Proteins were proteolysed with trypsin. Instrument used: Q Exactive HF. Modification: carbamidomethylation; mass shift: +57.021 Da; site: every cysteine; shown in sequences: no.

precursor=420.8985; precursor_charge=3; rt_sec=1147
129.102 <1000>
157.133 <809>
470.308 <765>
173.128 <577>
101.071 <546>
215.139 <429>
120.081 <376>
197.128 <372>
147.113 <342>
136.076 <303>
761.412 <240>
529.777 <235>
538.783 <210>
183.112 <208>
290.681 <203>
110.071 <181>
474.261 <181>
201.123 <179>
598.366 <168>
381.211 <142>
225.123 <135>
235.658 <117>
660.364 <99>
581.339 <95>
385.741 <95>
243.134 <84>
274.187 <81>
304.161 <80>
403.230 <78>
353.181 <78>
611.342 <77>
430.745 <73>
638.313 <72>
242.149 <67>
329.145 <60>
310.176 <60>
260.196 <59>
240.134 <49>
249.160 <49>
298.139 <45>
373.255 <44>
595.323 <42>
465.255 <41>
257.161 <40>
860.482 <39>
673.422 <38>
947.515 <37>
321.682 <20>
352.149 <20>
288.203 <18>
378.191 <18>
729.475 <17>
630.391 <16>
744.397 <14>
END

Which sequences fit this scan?
ALESVTEKVER [almost certain]

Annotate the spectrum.
157.133 = a_2, 257.161 = y_4-H2O 2+, 304.161 = y_2, 321.682 = y_5-H2O 2+, 381.211 = y_6 2+, 403.230 = y_3, 430.745 = y_7 2+, 465.255 = y_8-H2O 2+, 474.261 = y_8 2+, 529.777 = y_9-H2O 2+, 538.783 = y_9 2+, 595.323 = y_10 2+, 660.364 = y_5, 761.412 = y_6, 860.482 = y_7, 947.515 = y_8